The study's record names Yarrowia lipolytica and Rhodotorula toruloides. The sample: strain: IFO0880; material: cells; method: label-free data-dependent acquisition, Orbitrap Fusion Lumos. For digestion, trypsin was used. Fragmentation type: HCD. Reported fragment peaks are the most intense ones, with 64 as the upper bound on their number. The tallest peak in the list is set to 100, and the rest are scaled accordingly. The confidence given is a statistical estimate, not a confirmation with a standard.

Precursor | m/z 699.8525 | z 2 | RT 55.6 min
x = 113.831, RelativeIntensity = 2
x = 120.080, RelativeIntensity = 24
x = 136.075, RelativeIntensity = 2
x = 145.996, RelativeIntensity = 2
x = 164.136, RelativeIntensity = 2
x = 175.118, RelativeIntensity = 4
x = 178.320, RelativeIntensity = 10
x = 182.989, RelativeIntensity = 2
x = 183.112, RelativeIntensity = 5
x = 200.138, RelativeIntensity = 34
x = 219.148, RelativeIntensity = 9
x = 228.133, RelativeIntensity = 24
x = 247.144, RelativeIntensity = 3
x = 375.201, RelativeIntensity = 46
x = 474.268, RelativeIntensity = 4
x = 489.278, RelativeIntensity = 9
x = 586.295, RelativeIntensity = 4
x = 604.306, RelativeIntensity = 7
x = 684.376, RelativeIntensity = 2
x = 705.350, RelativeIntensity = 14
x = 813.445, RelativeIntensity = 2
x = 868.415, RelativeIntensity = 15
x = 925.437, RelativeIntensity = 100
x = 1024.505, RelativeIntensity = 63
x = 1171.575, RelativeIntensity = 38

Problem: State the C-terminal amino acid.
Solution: Arginine [R].

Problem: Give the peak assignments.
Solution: y1 +R = 175.12, y4 +SQV = 489.28, y5 +D = 604.31, y6 +T = 705.35, y7 +Y = 868.42, y8 +G = 925.44, y9 +V = 1024.51, y10 +F = 1171.58, y10 2+ = 586.30, b2 +NL = 228.13, b3 +F = 375.20, b4 +V = 474.27, a2 = 200.14, int. FV-CO = 219.15, int. FV = 247.14, immonium F = 120.08, immonium Y = 136.08

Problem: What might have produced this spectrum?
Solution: NLFVGYTDSQVR (0.99)

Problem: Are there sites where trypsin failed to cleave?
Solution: No missed cleavages.

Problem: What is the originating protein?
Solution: Putative CPC2 protein (AAT19DRAFT_9909, A0A2T0A1B8, Rhodotorula toruloides), residues 296 to 307; it is shared, with other genes numbering 1.

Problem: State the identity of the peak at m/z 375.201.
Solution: The peak at m/z 375.201 is b3: the first 3 residues (NLF), charge 1+.

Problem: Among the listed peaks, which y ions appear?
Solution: y1, y4, y5, y6, y7, y8, y9 and y10.